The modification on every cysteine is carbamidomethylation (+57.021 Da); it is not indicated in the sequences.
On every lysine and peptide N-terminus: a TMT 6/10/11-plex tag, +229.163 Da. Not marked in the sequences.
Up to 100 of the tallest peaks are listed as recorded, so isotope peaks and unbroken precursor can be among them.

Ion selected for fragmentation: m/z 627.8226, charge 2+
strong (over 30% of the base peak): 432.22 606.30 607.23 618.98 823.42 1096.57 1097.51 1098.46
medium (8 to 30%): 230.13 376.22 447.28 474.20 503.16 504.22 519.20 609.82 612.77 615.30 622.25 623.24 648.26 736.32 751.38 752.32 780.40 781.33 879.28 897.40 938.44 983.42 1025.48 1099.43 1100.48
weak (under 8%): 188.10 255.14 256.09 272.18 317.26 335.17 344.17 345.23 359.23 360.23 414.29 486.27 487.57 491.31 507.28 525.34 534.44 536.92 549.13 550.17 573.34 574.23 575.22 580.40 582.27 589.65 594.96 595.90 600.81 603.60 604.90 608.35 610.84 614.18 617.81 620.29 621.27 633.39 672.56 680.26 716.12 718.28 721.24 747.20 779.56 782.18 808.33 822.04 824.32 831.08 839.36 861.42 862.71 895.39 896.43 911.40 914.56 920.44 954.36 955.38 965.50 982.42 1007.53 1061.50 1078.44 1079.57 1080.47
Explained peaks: [(618.98, "precursor-18^2"), (823.42, "y5"), (432.22, "b2"), (648.26, "b4"), (376.22, "y1"), (938.44, "y6"), (447.28, "y2"), (879.28, "b6"), (519.20, "b3"), (736.32, "y4"), (808.33, "b5"), (317.26, "b1"), (620.29, "a4"), (359.23, "y1-17"), (920.44, "y6-18"), (718.28, "y4-18"), (824.32, "y5 13C"), (861.42, "b6-18")]
Match: SDSECAK [99%]
Modifications: only the fixed ones | Monoisotopic mass: 1253.6327 Da | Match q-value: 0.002 | Protein match: RNA-binding protein 39 (Rbm39, Q5BJP4) | Measured neutral mass: 1253.631 Da | Specificity: one end was not made by the enzyme | Stretches of unproven order: none

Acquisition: This sample is of Rattus norvegicus origin. Recorded for this sample: strain: Han Wistar (RjHan:WI); time: 12 weeks on diet; diet: CDAA and CSAA animals mixed in one TMT plex. Peptides were produced with trypsin as the protease. MS/MS on Orbitrap Fusion Lumos, fragmentation by CID. Expect fragment mass errors of up to 0.5 m/z.